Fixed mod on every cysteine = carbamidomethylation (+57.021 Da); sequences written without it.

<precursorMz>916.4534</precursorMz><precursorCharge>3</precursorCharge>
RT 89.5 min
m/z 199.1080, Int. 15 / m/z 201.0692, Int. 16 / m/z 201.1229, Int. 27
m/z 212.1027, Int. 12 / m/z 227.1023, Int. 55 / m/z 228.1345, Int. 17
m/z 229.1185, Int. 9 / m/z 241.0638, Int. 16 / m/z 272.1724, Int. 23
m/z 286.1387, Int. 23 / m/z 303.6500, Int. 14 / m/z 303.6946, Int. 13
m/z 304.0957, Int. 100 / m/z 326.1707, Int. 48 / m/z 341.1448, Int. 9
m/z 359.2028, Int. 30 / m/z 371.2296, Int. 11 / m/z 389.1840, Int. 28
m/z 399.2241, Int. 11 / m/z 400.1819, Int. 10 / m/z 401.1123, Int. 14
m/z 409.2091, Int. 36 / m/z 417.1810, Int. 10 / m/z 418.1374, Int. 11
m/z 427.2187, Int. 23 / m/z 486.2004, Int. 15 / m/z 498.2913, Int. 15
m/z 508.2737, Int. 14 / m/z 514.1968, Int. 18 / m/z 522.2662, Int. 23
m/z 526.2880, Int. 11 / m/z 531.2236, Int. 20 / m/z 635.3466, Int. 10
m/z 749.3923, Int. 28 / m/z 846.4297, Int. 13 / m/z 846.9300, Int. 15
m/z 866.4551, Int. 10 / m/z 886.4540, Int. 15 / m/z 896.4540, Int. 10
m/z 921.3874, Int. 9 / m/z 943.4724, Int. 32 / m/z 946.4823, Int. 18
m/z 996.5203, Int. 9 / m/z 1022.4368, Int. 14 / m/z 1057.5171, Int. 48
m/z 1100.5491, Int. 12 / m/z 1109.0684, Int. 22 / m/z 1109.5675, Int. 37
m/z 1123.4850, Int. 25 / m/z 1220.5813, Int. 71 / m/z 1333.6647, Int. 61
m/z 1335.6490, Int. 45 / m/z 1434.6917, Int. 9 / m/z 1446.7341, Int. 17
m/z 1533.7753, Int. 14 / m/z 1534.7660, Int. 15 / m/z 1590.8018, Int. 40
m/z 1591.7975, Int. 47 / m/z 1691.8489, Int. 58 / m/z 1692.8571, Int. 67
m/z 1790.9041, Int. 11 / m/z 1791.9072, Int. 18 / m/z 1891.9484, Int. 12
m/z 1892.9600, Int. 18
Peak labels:
m/z 272.1724: y2+ +PR
m/z 359.2028: y3+ +S
m/z 522.2662: y4+ +Y
m/z 635.3466: y5+ +I
m/z 749.3923: y6+ +N
m/z 886.4540: y7+ +H
m/z 943.4724: y8+ +G
m/z 1057.5171: y9+ +N
m/z 1220.5813: y10+ +Y
m/z 1333.6647: y11+ +I
m/z 1446.7341: y12+ +I
m/z 1533.7753: y13+ +S
m/z 1590.8018: y14+ +G
m/z 1691.8489: y15+ +T
m/z 846.4297: y15++
m/z 1790.9041: y16+ +V
m/z 1891.9484: y17+ +T
m/z 946.4823: y17++
m/z 1109.0684: y20++ +PEV
m/z 304.0957: b3+ +MGD
m/z 417.1810: b4+ +L
m/z 531.2236: b5+ +N
m/z 1100.5491: y20-NH3++
m/z 514.1968: b5-NH3+
m/z 389.1840: a4+
m/z 199.1080: internal PE-CO
m/z 201.1229: internal VT
m/z 212.1027: internal NP
m/z 227.1023: internal PE
m/z 228.1345: internal LN
m/z 229.1185: internal DL
m/z 286.1387: internal GDL
m/z 326.1707: internal PEV
m/z 341.1448: internal NPE
m/z 371.2296: internal GSII
m/z 400.1819: internal GDLN
m/z 427.2187: internal PEVT
m/z 526.2880: internal PEVTV
m/z 846.9300: y15++ M+1
m/z 1109.5675: y20++ M+1
m/z 1534.7660: y13+ M+1
m/z 1591.7975: y14+ M+1
m/z 1692.8571: y15+ M+1
m/z 1791.9072: y16+ M+1
m/z 1892.9600: y17+ M+1
Best candidate: MGDLNPEVTVTGSIIYNGHNIYSPR (confidence 99%)
PTMs: none
Precursor error: -0.0 ppm
Precursor neutral mass: 2746.338 Da
Order not fixed by the main ion series: M1-D3, P6-V8, P24-R25

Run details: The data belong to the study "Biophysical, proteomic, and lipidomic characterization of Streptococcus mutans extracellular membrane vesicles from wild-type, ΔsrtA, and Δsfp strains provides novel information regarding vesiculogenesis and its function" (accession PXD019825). The material is from Streptococcus mutans serotype C. Conditions of this sample: material: cytoplasmic membrane; medium: Terleckyj defined medium; genotype: wild type. Proteins were subjected to digestion with trypsin. Acquisition was done on Q Exactive HF.